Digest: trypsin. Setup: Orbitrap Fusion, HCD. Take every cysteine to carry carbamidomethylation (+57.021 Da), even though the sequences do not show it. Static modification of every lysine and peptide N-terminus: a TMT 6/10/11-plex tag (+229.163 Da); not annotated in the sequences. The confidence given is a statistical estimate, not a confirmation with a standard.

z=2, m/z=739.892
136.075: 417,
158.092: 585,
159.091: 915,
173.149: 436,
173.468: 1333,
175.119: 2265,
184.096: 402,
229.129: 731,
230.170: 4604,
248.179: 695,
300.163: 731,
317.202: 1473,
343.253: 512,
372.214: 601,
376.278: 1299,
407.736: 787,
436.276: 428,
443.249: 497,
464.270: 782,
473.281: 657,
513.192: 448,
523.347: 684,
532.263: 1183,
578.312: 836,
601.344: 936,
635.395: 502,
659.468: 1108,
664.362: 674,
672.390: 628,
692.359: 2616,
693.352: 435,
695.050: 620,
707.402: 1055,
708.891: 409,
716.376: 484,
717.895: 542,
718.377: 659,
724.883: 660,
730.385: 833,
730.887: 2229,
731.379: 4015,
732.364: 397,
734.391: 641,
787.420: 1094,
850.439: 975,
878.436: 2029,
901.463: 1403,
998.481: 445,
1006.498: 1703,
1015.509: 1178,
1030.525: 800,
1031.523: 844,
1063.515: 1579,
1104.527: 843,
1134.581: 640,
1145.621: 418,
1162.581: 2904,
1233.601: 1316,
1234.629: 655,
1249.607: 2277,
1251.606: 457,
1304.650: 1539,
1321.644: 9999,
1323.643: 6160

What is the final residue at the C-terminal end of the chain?
Arginine [R].

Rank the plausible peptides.
SFNNWQGVAAR
Probability correct: 99%

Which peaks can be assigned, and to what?
175.119 -> y1+, 473.281 -> y5+, 601.344 -> y6+, 787.420 -> y7+, 901.463 -> y8+, 1015.509 -> y9+, 317.202 -> b1+, 464.270 -> b2+, 578.312 -> b3+, 692.359 -> b4+, 878.436 -> b5+, 1006.498 -> b6+, 1063.515 -> b7+, 1162.581 -> b8+, 1304.650 -> b10+, 158.092 -> y1-NH3+, 229.129 -> y2-NH3+, 300.163 -> y3-NH3+, 998.481 -> y9-NH3+, 436.276 -> a2+, 664.362 -> a4+, 850.439 -> a5+, 1134.581 -> a8+, 730.887 -> p-H2O++, 731.379 -> p-NH3++, 159.091 -> imm W, 230.170 -> cleaved tag

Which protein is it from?
Transmembrane 9 superfamily member (CHLRE_12g494350v5, A0A2K3D1S0), residues 454 to 464.

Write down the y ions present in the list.
y1, y5, y6, y7, y8 and y9.

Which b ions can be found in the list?
b1, b2, b3, b4, b5, b6, b7, b8 and b10.

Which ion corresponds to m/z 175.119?
Assignment for m/z 175.119: y1+, i.e. the last residue (R), charge 1+.